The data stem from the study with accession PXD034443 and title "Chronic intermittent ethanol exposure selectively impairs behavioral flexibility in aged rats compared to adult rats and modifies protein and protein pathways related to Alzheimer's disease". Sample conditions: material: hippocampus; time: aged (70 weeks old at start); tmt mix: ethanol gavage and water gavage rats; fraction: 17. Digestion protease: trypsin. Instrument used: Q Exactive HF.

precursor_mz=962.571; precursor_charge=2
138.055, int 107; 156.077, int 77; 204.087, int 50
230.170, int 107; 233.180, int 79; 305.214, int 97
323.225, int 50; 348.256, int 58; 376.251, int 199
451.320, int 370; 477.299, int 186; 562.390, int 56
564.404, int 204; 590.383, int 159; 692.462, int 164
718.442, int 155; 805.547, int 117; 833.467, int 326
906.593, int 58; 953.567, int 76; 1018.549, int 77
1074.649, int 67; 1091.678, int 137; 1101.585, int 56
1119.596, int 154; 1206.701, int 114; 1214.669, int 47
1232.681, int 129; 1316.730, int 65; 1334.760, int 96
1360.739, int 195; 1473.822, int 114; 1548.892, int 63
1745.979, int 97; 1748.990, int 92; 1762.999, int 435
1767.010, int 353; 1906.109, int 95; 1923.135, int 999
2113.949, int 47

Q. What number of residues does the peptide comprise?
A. 12 residues long.

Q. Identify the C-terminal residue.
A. K, that is, lysine.

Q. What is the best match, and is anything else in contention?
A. [TMTpro]-ATIQDQGTLQIK[TMTpro]
Estimated probability: 99%
Next best: none close

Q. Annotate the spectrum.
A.
- 451.32: y1
- 564.40: y2
- 692.46: y3
- 805.55: y4
- 906.59: y5
- 1091.68: y7
- 1206.70: y8
- 1334.76: y9
- 1548.89: y11
- 376.25: b1
- 477.30: b2
- 590.38: b3
- 718.44: b4
- 833.47: b5
- 1018.55: b7
- 1119.60: b8
- 1232.68: b9
- 1360.74: b10
- 1473.82: b11
- 1074.65: y7-NH3
- 1101.59: b8-H2O
- 1214.67: b9-H2O
- 348.26: a1
- 562.39: a3
- 953.57: p-H2O²⁺
- 305.21: tag ion

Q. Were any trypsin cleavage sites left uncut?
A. Count: 0.

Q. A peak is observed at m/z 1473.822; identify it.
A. The ion at m/z 1473.822 is b11, corresponding to the first 11 residues (ATIQDQGTLQI), charge 1+.

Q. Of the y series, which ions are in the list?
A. y1, y2, y3, y4, y5, y7, y8, y9 and y11.

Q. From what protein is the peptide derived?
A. Roundabout guidance receptor 2 (Robo2, A0ABK0LCL0), residues 465 to 476.